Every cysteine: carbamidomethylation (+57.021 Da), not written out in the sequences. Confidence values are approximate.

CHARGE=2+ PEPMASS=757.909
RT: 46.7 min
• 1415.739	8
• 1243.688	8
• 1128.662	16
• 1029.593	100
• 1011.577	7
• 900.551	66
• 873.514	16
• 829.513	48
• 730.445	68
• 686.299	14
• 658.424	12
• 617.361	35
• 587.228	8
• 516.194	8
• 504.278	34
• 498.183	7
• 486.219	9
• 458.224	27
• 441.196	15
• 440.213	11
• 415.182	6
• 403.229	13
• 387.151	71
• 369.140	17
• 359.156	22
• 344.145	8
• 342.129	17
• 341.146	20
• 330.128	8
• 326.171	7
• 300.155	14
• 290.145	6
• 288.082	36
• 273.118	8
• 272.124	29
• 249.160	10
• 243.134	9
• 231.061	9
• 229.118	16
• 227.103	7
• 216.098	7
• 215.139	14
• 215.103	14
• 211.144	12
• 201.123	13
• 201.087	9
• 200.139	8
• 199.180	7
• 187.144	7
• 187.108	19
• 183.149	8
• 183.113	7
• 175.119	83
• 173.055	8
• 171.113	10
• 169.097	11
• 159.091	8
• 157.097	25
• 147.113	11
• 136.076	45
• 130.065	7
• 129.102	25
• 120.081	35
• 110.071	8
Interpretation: VGDDVEAVILTLDR (almost certain, 99%)
Molecular formula: C65H111N17O24; Theoretical neutral mass: 1513.7988 Da; Share of listed intensity explained: 74%; Order taken from the database: none
Peak assignments: 175.119 y1, 290.145 y2, 403.229 y3, 504.278 y4, 617.361 y5, 730.445 y6, 829.513 y7, 900.551 y8, 1029.593 y9, 1128.662 y10, 1243.688 y11, 1415.739 y13, 157.097 b2, 272.124 b3, 387.151 b4, 486.219 b5, 686.299 b7, 273.118 y2-NH3, 1011.577 y9-H2O, 369.140 b4-H2O, 129.102 a2, 359.156 a4, 458.224 a5, 171.113 int AV, 173.055 int GD, 187.108 int DV-CO, 187.144 int LT-CO, 201.087 int EA, 201.123 int VE-CO, 215.103 int DV, 215.139 int LT, 229.118 int VE, 231.061 int DD, 288.082 int GDD, 300.155 int VEA, 330.128 int DDV, 344.145 int DVE, 415.182 int DVEA

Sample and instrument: The digest was prepared with trypsin. Fragment spectra were generated by HCD and measured on Q Exactive.